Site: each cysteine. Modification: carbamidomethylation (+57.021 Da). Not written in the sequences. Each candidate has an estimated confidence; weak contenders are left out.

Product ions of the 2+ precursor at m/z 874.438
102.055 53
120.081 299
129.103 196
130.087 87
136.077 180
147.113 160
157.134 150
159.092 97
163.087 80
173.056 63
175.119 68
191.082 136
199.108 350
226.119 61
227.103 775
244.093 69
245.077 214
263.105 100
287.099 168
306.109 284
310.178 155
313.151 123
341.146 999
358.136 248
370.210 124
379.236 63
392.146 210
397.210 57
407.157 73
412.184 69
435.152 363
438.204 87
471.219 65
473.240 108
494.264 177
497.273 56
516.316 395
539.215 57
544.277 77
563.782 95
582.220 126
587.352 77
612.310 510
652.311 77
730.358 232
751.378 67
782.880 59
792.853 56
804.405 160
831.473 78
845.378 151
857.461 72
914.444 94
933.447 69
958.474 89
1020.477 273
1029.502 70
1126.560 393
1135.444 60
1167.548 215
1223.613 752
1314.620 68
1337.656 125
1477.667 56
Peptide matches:
1. ALPENPPAIDWAYYK: 0.99
Mods: none
Calculated monoisotopic mass: 1746.8617 Da
Protein's organism: Homo sapiens
Observed mass: 1746.861 Da
Specificity: one end was not made by the enzyme
Annotated peaks:
  102.055 imm. E
  129.103 y1-H2O
  130.087 y1-NH3
  136.077 imm. Y
  147.113 y1
  157.134 a2
  159.092 imm. W
  310.178 y2
  341.146 int PEN
  379.236 int PPAI
  397.210 int PAID
  473.240 y3
  494.264 int PPAID
  544.277 y4
  563.782 y9 2+
  612.310 y10 2+
  730.358 y5
  845.378 y6
  958.474 y7
  1029.502 y8
  1126.560 y9
  1223.613 y10
  1337.656 y11

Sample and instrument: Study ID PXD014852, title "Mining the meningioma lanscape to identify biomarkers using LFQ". The biological material was derived from Homo sapiens. Sample details: material: brain tumor tissue; clinical group: meningioma. Enzymatic digestion was performed using trypsin. Acquisition: HCD on Q Exactive.